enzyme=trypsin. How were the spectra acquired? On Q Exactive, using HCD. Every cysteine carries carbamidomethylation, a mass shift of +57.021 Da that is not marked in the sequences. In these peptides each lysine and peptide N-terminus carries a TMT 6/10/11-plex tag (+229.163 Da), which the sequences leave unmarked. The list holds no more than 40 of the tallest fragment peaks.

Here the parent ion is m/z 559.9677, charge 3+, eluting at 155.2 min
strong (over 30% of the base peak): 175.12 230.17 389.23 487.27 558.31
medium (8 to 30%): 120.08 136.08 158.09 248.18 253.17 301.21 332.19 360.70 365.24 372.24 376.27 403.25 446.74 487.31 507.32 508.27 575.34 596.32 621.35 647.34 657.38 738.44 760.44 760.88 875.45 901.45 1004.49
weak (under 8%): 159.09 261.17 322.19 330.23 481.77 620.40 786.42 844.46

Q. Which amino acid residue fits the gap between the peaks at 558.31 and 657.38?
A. The distance between the peaks is 99.07, which fits the residue mass of valine (V), 99.07.

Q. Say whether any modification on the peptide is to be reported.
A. No reportable modification.

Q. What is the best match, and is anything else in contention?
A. AADAVEDLRWFR (99%)

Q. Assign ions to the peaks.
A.
* 175.12 = y1
* 322.19 = y2
* 508.27 = y3
* 389.23 = y5^2
* 446.74 = y6^2
* 596.32 = y9^2
* 301.21 = b1
* 372.24 = b2
* 487.27 = b3
* 558.31 = b4
* 657.38 = b5
* 786.42 = b6
* 901.45 = b7
* 158.09 = y1-17
* 647.34 = y4-17
* 875.45 = y6-17
* 1004.49 = y7-17
* 120.08 = F immonium
* 159.09 = W immonium
* 230.17 = whole tag

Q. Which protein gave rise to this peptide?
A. Protein kinase C and casein kinase substrate in neurons protein 2 (PACSIN2, Q9UNF0), residues 276 to 287.